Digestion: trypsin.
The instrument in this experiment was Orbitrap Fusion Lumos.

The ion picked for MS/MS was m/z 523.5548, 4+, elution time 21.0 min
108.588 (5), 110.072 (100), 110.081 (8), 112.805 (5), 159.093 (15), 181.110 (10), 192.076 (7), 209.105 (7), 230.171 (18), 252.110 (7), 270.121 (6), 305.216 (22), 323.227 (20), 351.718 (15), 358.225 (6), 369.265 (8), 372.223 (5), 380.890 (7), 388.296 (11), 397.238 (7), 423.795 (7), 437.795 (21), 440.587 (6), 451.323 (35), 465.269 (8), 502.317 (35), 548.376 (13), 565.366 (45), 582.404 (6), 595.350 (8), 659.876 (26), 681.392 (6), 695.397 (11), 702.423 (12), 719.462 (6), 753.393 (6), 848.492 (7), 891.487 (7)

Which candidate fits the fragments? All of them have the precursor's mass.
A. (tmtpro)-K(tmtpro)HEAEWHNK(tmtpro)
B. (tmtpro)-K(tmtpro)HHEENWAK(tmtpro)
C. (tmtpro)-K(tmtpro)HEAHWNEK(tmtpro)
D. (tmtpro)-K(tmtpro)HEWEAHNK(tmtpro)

Answer D: (tmtpro)-K(tmtpro)HEWEAHNK(tmtpro).

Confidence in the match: secure, 99%
Peak assignments: {"y1": 451.323, "y2": 565.366, "y3": 702.423, "y3 2+": 351.718, "b1 2+": 369.265, "b2 2+": 437.795, "b3 2+": 502.317, "b4 2+": 595.350, "b4 3+": 397.238, "b5 2+": 659.876, "b6 2+": 695.397, "internal-AH-CO": 181.110, "internal-AH": 209.105, "internal-HN": 252.110, "imm. H": 110.072, "imm. W": 159.093, "tag ion": 305.216}